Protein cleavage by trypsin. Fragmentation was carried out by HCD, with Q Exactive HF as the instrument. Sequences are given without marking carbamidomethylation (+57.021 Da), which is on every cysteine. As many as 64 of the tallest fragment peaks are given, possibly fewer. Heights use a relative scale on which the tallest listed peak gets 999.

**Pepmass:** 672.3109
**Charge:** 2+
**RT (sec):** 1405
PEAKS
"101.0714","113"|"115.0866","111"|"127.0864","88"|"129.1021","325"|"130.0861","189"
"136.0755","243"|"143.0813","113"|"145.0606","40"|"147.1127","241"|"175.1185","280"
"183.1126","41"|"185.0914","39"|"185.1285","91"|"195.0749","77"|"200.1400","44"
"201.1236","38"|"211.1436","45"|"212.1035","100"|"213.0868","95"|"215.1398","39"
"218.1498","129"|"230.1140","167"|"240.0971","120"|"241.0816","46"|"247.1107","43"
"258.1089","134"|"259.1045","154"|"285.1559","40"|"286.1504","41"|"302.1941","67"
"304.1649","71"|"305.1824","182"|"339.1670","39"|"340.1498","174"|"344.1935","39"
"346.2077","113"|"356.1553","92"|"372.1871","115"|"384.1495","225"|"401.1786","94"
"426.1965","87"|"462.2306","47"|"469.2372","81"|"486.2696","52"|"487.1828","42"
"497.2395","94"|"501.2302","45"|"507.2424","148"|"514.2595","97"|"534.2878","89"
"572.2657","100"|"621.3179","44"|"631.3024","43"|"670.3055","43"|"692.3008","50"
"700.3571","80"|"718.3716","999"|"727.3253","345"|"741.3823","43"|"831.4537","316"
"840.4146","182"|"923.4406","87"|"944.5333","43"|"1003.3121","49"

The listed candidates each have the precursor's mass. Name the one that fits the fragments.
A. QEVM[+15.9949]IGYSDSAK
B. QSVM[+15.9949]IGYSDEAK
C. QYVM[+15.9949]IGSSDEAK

A. Per candidate, the matched b and y ions number 8 for A, 2 for B and 2 for C.

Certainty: near certain, 99%
Assignments: 147.1127 y1; 218.1498 y2; 305.1824 y3; 507.2424 y5; 670.3055 y6; 727.3253 y7; 840.4146 y8; 258.1089 b2; 129.1021 y1-18; 130.0861 y1-17; 200.1400 y2-18; 201.1236 y2-17; 240.0971 b2-18; 241.0816 b2-17; 339.1670 b3-18; 340.1498 b3-17; 487.1828 b4-17; 101.0714 a1; 230.1140 a2; 136.0755 immonium Y
Likely interfering peptide: AASGNIIPSSTGAAK (2+), giving 143.0813 b2; 346.2077 y4; 401.1786 b5; 514.2595 b6; 534.2878 y6; 621.3179 y7; 718.3716 y8; 831.4537 y9